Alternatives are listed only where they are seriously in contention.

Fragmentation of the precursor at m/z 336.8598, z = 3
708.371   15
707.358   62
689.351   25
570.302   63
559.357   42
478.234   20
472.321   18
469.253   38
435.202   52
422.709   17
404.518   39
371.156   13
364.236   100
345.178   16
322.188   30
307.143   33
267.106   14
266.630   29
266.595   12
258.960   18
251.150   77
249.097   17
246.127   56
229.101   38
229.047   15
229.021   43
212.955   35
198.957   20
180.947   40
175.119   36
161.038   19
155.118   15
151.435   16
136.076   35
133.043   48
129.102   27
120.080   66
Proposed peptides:
* LHLLPGAC[Carbamidomethyl]K: 98%
Mods: carbamidomethylation on C8; Molecular formula: C45H77N13O11S; Precursor mass error: -1.0 ppm; Share of listed intensity explained: 29%; Bond coverage: 5 of 8; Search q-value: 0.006; From protein: Double C2-like domain-containing protein alpha (DOC2A, Q14183); Location: 131-139; Taxon: Homo sapiens; Measured neutral mass: 1007.558 Da; Residues whose order the peaks leave open: L1-H2, G6-A7, C8-K9
Peaks accounted for:
| m/z | ion |
|---|---|
| 129.10 | y1-H2O |
| 133.04 | Imm-C(cam) |
| 251.15 | b2 |
| 266.63 | y5²⁺ |
| 307.14 | y2 |
| 364.24 | b3 |
| 435.20 | y4 |

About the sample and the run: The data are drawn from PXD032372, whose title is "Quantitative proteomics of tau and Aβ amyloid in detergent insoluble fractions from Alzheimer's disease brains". Sample origin: Homo sapiens. Conditions of this sample: material: frontal cortex; clinical group: Alzheimer's disease. Protein cleavage by trypsin. Instrument: Orbitrap Eclipse, HCD.